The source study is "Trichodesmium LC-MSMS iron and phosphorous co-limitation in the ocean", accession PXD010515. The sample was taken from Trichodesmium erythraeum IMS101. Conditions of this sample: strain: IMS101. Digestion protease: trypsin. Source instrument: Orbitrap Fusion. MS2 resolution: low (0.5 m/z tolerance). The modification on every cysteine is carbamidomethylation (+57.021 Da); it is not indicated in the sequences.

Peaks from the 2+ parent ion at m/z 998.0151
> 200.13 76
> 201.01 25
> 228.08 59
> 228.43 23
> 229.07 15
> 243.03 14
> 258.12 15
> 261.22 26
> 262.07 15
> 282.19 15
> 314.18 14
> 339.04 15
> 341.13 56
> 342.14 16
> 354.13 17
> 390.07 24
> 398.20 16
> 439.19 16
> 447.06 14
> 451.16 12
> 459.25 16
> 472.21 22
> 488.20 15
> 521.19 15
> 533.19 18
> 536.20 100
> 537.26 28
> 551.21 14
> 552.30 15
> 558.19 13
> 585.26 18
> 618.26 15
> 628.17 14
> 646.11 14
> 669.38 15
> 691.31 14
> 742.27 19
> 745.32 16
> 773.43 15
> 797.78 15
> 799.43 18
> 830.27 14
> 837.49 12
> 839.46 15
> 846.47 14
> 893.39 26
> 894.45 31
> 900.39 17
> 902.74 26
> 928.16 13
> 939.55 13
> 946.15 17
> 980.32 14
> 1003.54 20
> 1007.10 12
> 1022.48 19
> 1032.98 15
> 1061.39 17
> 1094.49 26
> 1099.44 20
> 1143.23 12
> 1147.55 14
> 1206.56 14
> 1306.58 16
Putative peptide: NIIVTGQDFNPFLPYEK
Confidence: 90%
Also possible: none found
Calculated mass: 1994.0149 Da; Cleavages seen: 5 of 16; Species: Trichodesmium erythraeum; Precursor neutral mass: 1994.016 Da; Residues the ladder does not order: N1-I2, V4-N10, P11-L13, Y15-K17
Assignments: 439.19 [y3 +YEK], 536.20 [y4 +P], 893.39 [y7 +PFL], 228.08 [b2 +NI], 341.13 [b3 +I], 258.12 [y2-18], 200.13 [a2], 537.26 [y4 iso1]